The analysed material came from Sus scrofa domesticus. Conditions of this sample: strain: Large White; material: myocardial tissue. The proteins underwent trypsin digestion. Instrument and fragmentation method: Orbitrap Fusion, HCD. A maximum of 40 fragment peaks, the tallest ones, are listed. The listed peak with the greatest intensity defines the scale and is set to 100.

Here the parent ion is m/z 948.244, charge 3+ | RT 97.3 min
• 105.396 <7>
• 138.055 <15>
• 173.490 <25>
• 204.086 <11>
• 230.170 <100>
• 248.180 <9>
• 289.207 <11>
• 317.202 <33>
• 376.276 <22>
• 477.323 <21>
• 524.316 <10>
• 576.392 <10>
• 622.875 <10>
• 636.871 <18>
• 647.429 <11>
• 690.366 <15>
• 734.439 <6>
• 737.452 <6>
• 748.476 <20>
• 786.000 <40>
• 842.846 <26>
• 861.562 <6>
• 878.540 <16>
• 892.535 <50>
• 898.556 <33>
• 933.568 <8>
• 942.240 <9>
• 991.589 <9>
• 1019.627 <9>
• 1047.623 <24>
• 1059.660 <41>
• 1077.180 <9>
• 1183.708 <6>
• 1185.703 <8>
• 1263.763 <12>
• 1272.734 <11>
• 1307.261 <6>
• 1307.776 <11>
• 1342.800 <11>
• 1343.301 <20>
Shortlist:
1) (+229.16)-SPFEK(+229.16)PGAPGK(+229.16)PTITAVTK(+229.16) | high, 99%
Modified residues: a TMT 6/10/11-plex tag on the N-terminus, a TMT 6/10/11-plex tag on K5, a TMT 6/10/11-plex tag on K11 and a TMT 6/10/11-plex tag on K19 | Elemental formula: C120[13C]16H224N26[15N]4O34 | Monoisotopic mass: 2841.7139 Da | Cleavages seen: 11 of 18 | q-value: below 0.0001 | Observed mass: 2841.710 Da | Order taken from the database: P2-E4, P6-A8, P9-K11, P12-T13
Fragment ions: tag ion 230.17 | a1 289.21 | b1 317.20 | y1 376.28 | y2 477.32 | b5 2+ 524.32 | y3 576.39 | b8 2+ 636.87 | y4 647.43 | b4 690.37 | int(PGAPGK(+229.16)) 737.45 | y5 748.48 | y11 2+ 786.00 | y18 3+ 842.85 | y6 861.56 | b11 2+ 892.54 | y14 2+ 898.56 | prec-H2O 3+ 942.24 | b13 2+ 991.59 | a5 1019.63 | b5 1047.62 | y8 1059.66 | y15 2+ 1077.18 | b17 2+ 1183.71 | y18 2+ 1263.76 | b8 1272.73